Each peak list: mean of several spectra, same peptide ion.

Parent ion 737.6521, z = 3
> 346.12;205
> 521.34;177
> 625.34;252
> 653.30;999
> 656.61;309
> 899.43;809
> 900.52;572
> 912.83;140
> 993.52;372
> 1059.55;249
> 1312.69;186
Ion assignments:
1312.69 y11
653.30 b5
899.43 b7 +VF
1059.55 b8 +C(+57.02)
521.34 b8-H2O++
625.34 a5
656.61 y11++ or y16+++
900.52 b7 13C
Ranking: {"RSDMYVFC(+57.02)C(+57.02)SYSHNVASK": "60%", "something else": "40%"}

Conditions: Source species: Zea mays. Fragmentation was carried out by HCD. Fragment m/z values are accurate only to about 0.5.